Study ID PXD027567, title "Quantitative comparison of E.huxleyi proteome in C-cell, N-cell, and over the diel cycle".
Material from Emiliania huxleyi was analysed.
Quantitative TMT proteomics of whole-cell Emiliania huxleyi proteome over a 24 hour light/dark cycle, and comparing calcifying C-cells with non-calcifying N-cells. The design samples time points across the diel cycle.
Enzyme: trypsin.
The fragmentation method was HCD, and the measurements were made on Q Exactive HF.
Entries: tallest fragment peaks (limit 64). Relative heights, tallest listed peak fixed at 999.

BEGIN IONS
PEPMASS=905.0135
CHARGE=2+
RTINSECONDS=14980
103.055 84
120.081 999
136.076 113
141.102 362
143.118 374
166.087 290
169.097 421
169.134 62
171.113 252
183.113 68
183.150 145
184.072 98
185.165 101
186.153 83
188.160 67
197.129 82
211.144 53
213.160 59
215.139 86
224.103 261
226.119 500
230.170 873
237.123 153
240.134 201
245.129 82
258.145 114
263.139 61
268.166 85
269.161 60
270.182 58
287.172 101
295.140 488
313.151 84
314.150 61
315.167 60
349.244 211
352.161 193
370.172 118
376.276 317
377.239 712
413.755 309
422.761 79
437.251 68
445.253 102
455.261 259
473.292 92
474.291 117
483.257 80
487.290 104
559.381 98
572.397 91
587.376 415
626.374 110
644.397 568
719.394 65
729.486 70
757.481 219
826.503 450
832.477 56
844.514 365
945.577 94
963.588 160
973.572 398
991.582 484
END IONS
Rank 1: (+229.16)-FPIGISFPAGSGLVAF
Match probability: 99%
PTMs: a TMT 6/10/11-plex tag on the N-terminus
Formula: C86[13C]4H134N17[15N]O21
Monoisotopic mass: 1808.0075 Da
Precursor mass error: +2.7 ppm
Backbone bonds with an ion: 9 of 15
Observed mass: 1808.012 Da
Specificity: one end was not made by the enzyme
Matched peaks:
| m/z | ion |
|---|---|
| 120.081 | Imm-F |
| 141.102 | internal PA-CO |
| 143.118 | internal IG-CO |
| 166.087 | y1 |
| 169.097 | internal PA |
| 171.113 | internal IG |
| 183.150 | internal PI-CO |
| 185.165 | internal LV-CO |
| 211.144 | internal PI |
| 213.160 | internal LV |
| 226.119 | internal PAG |
| 230.170 | intact tag |
| 237.123 | y2 |
| 240.134 | internal GIS-H2O |
| 245.129 | internal FP |
| 258.145 | internal GIS |
| 268.166 | internal PIG |
| 270.182 | internal GLV |
| 313.151 | internal PAGS |
| 315.167 | internal GSGL |
| 349.244 | a1 |
| 370.172 | internal PAGSG |
| 377.239 | b1 |
| 474.291 | b2 |
| 483.257 | internal PAGSGL |
| 559.381 | a3 |
| 587.376 | b3 |
| 644.397 | b4 |
| 729.486 | a5 |
| 757.481 | b5 |
| 826.503 | b6-H2O |
| 844.514 | b6 |
| 963.588 | a7 |
| 973.572 | b7-H2O |
| 991.582 | b7 |